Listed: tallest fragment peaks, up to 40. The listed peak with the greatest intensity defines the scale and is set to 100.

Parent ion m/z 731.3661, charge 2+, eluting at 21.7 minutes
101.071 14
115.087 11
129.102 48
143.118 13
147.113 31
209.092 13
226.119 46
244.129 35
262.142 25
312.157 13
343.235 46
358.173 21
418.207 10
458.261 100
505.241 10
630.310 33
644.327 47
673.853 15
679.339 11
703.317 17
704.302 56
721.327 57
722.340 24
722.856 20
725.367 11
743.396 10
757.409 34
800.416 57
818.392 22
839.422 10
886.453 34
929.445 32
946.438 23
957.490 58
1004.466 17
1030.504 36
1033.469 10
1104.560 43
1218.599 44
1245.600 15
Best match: DKNFAEIGEPVDK, probability 99%
Modified residues: none
Elemental formula: C64H100N16O23
Theoretical neutral mass: 1460.7147 Da
Mass error: +2.0 ppm
Explained intensity: 55%
From protein: Endothelin-converting enzyme 1 (Celly_1578, F0RA58)
Measured neutral mass: 1460.718 Da
Residues whose order the peaks leave open: G8-E9, P10-V11
Peak identities: y4 458.26, y9 957.49, y1-H2O 129.10, y6 644.33, b2-H2O 226.12, y11 1218.60, y10 1104.56, b2 244.13, y8 886.45, y7 757.41, y1 147.11, y2 262.14, b3 358.17, precursor-NH3²⁺ 722.86, b9 1004.47, y12²⁺ 673.85, PVD internal 312.16, b4 505.24

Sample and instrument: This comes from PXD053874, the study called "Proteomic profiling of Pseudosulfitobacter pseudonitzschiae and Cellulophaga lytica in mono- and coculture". Organisms in this study: Cellulophaga lytica and Pseudosulfitobacter pseudonitzschiae. Sample details: material: cells from agar colonies; medium: RMAR agar (1.2% agar). Enzyme: trypsin. Instrument used: Orbitrap Exploris 480. Fragmentation used: HCD.